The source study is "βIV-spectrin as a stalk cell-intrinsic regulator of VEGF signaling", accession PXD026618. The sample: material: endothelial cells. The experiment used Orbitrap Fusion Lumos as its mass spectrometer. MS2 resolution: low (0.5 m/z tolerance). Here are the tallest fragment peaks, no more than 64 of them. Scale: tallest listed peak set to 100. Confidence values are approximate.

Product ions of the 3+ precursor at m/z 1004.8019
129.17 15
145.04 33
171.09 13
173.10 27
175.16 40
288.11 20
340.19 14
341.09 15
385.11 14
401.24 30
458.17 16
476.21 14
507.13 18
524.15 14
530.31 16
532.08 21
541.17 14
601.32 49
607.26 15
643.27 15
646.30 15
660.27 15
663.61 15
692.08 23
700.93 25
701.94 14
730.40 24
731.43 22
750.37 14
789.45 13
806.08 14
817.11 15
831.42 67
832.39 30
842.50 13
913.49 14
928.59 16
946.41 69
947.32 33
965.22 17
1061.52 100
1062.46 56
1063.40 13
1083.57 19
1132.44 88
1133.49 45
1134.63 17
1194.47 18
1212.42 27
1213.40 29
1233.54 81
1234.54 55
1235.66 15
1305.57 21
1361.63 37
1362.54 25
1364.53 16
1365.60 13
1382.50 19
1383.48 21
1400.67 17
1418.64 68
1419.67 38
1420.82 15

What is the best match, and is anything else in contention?
TASSETTM(+15.99)EEELGLVGGATADDTEAELIR
How sure: 0.99
Runners-up: none found

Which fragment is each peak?
| m/z | ion |
|---|---|
| 175.16 | y1 |
| 288.11 | y2 |
| 401.24 | y3 |
| 530.31 | y4 |
| 601.32 | y5 |
| 730.40 | y6 |
| 831.42 | y7 |
| 946.41 | y8 |
| 1061.52 | y9 |
| 1132.44 | y10 |
| 1233.54 | y11 |
| 1361.63 | y13 |
| 1418.64 | y14 |
| 173.10 | b2 |
| 476.21 | b5 |
| 1212.42 | b11 |
| 1382.50 | b13 |
| 1400.67 | y14-H2O |
| 700.93 | y14-H2O 2+ |
| 750.37 | y15-H2O 2+ |
| 458.17 | b5-H2O |
| 660.27 | b7-H2O |
| 1194.47 | b11-H2O |
| 1364.53 | b13-H2O |
| 145.04 | a2 |
| 832.39 | y7 iso1 |
| 947.32 | y8 iso1 |
| 1062.46 | y9 iso1 |
| 1133.49 | y10 iso1 |
| 1234.54 | y11 iso1 |
| 1362.54 | y13 iso1 |
| 1365.60 | b13-H2O iso1 |

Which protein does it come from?
Condensin complex subunit 1 (Ncapd2, Q8K2Z4), residues 959 to 987.